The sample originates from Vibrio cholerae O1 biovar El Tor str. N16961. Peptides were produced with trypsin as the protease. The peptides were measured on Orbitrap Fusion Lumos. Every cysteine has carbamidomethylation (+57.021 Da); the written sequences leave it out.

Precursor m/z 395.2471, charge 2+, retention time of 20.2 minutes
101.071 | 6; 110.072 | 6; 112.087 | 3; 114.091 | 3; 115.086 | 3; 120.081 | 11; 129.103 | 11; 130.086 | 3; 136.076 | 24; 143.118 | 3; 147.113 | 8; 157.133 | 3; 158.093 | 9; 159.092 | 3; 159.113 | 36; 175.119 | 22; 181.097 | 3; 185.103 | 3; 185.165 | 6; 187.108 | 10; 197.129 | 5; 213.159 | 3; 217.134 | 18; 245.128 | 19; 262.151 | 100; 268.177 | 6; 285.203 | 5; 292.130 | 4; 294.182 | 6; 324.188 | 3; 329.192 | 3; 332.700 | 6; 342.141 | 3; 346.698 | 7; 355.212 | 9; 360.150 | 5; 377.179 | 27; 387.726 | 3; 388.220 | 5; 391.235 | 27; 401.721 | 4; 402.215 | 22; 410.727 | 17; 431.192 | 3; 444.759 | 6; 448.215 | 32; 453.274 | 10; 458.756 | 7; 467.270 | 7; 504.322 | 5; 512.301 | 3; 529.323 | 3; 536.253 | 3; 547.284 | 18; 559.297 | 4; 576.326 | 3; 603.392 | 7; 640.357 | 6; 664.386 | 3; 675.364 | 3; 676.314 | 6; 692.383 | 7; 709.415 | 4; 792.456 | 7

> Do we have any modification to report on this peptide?
No modification to report.

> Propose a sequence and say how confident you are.
SVVLPFK
Confidence in the match: 98%
Runners-up: none found

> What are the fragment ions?
120.081: imm F; 129.103: y1-H2O+; 130.086: y1-NH3+; 147.113: y1+; 159.113: a2+; 187.108: b2+; 294.182: y2+; 391.235: y3+; 504.322: y4+; 603.392: y5+
Probable second peptide in the scan: KRPFYQIVVADSR [z=4] - 175.119: y1+; 262.151: y2+; 285.203: b2+; 377.179: y3+; 448.215: y4+; 529.323: b4+; 547.284: y5+